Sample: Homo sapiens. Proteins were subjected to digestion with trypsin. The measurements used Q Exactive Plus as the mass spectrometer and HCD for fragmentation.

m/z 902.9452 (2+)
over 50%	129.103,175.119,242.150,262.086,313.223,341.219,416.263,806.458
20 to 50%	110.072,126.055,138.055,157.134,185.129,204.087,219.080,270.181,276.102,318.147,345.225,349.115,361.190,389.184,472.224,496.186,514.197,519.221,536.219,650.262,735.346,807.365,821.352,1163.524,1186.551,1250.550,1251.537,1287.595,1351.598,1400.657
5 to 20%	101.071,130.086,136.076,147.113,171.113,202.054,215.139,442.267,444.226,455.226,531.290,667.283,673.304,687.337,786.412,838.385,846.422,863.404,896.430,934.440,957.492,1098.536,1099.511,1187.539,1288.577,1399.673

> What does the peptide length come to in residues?
The peptide is 19 residues long.

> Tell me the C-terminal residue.
R (arginine).

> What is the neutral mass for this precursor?
By the relation M = (m/z − 1.00728) × 2, M is 1803.876 Da.

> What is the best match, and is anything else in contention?
  AIGVLTSGGDAQGM[Oxidation]N[Deamidated]AAVR - 99%

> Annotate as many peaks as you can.
  242.150 b(3)
  313.223 a(4)
  416.263 y(4)
  341.219 b(4)
  175.119 y(1)
  1351.598 y(14)
  1287.595 y(14)-64
  157.134 a(2)
  1250.550 y(13)
  185.129 b(2)
  1186.551 y(13)-64
  1163.524 y(12)
  735.346 y(7)
  270.181 int(IGV)
  345.225 y(3)
  934.440 y(9)
  101.071 Imm-Q
  531.290 y(5)
  1099.511 y(12)-64
  863.404 y(8)

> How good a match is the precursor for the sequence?
The mass error is -1.5 ppm, as the calculated m/z is 902.9465.

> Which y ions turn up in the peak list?
y1, y3, y4, y5, y7, y8, y9, y12, y13 and y14.